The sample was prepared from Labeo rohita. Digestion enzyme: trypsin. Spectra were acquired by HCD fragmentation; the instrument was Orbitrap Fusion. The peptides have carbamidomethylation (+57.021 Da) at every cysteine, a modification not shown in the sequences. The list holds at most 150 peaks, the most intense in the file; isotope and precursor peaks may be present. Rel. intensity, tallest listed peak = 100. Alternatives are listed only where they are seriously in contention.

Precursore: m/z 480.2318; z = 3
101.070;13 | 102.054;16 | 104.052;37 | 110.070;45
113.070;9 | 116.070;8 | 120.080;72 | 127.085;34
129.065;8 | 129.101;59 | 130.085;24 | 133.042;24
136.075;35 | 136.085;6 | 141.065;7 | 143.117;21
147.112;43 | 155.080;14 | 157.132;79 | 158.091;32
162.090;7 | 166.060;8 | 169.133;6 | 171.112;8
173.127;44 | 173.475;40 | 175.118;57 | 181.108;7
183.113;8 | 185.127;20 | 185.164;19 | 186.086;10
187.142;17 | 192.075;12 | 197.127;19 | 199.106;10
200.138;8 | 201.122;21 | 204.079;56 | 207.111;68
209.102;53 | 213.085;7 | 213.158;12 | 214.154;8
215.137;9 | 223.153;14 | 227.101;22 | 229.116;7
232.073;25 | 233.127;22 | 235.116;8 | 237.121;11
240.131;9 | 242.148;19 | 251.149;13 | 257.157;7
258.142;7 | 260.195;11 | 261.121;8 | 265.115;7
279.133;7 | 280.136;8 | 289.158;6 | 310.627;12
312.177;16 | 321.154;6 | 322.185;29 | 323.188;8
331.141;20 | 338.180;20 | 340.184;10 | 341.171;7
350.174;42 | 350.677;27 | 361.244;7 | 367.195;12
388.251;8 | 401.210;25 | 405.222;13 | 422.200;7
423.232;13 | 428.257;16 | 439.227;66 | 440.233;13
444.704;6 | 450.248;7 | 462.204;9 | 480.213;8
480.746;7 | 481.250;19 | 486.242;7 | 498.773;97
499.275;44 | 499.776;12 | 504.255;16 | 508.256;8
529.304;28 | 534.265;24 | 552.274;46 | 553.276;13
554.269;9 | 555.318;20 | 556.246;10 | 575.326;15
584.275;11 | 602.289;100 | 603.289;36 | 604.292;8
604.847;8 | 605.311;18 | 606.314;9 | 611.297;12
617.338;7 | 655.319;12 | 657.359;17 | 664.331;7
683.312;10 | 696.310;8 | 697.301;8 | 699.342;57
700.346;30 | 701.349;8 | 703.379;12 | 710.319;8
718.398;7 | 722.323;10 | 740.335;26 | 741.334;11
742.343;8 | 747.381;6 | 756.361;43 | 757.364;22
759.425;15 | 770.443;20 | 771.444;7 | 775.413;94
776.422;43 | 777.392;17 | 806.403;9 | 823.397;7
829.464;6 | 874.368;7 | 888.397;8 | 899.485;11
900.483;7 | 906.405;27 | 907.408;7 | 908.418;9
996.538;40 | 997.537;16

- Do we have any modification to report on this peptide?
  No.

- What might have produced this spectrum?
  AHLTEMGPYTYR 0.99

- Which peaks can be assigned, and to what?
  175.118	y1 +R
338.180	y2 +Y
439.227	y3 +T
602.289	y4 +Y
699.342	y5 +P
350.174	y5++
756.361	y6 +G
209.102	b2 +AH
322.185	b3 +L
423.232	b4 +T
552.274	b5 +E
683.312	b6 +M
740.335	b7 +G
158.091	y1-NH3
321.154	y2-NH3
422.200	y3-NH3
584.275	y4-H2O
341.171	y5-H2O++
405.222	b4-H2O
534.265	b5-H2O
722.323	b7-H2O
181.108	a2
655.319	a6
102.054	imm(E)
104.052	imm(M)
110.070	imm(H)
136.075	imm(Y)
323.188	b3 isotope
350.677	y5++ isotope
440.233	y3 isotope
553.276	b5 isotope
603.289	y4 isotope
604.292	y4 2nd isotope
700.346	y5 isotope
701.349	y5 2nd isotope
741.334	b7 isotope
742.343	b7 2nd isotope
757.364	y6 isotope
Likely interfering peptide: SFPHGSTVTVECIHGYK [z=4] - y1 147.112, y3 367.195, y4 504.255, y5 617.338, y7 906.405